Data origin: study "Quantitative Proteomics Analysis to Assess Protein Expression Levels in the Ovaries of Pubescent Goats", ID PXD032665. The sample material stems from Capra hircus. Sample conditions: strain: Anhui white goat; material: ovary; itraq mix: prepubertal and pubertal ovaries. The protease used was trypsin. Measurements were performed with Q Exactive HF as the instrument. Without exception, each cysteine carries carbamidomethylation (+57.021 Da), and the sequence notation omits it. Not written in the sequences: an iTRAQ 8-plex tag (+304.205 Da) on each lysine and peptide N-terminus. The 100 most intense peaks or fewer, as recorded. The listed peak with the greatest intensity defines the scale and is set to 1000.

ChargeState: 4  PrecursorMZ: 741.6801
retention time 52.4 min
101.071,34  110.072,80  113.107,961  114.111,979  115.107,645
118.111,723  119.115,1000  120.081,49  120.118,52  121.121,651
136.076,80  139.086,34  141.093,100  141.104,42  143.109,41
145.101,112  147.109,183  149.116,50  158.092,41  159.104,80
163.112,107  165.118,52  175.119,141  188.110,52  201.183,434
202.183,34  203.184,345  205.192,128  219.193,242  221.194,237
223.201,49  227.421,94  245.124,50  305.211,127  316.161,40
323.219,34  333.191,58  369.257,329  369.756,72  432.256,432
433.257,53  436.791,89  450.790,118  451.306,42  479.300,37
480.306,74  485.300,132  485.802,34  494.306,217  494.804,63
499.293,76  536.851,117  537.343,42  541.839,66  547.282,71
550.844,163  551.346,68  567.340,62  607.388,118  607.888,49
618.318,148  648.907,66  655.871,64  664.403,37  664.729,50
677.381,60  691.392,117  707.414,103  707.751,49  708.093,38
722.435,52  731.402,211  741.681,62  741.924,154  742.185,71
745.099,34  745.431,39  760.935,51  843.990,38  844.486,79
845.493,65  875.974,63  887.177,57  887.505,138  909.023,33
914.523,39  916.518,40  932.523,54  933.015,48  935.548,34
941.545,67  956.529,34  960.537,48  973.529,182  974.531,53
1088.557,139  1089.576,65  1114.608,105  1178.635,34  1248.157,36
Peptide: KYSILTEKDEILADVASR (confidence 0.99)
Formula: C111[13C]21H223N32[15N]3O40
Calculated monoisotopic mass: 2962.7107 Da
Mass error: -6.5 ppm
Bond coverage: 15 of 17
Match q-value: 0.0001
Precursor neutral mass: 2962.691 Da
Stretches of unproven order: T6-E7, A16-S17
Fragment annotation:
| m/z | ion |
|---|---|
| 175.119 | y1 |
| 333.191 | y3 |
| 432.256 | y4 |
| 547.282 | y5 |
| 618.318 | y6 |
| 731.402 | y7 |
| 844.486 | y8 |
| 973.529 | y9 |
| 1088.557 | y10 |
| 760.935 | y11²⁺ |
| 875.974 | y13²⁺ |
| 932.523 | y14²⁺ |
| 369.257 | b1²⁺ |
| 450.790 | b2²⁺ |
| 494.306 | b3²⁺ |
| 550.844 | b4²⁺ |
| 607.388 | b5²⁺ |
| 722.435 | b7²⁺ |
| 664.403 | b9³⁺ |
| 707.414 | b10³⁺ |
| 158.092 | y1-NH3 |
| 245.124 | y2-NH3 |
| 316.161 | y3-NH3 |
| 485.300 | b3-H2O²⁺ |
| 541.839 | b4-H2O²⁺ |
| 648.907 | b6-H2O²⁺ |
| 741.681 | precursor⁴⁺ |
| 136.076 | immonium Y |
| 305.211 | whole tag |
| 113.107 | reporter |
| 114.111 | reporter |
| 115.107 | reporter |
| 118.111 | reporter |
| 119.115 | reporter |
| 120.118 | reporter |
| 121.121 | reporter |
| 369.756 | b1²⁺ M+1 |
| 433.257 | y4 M+1 |
| 485.802 | b3-H2O²⁺ M+1 |
| 494.804 | b3²⁺ M+1 |
| 551.346 | b4²⁺ M+1 |
| 607.888 | b5²⁺ M+1 |
| 707.751 | b10³⁺ M+1 |
| 845.493 | y8 M+1 |
| 974.531 | y9 M+1 |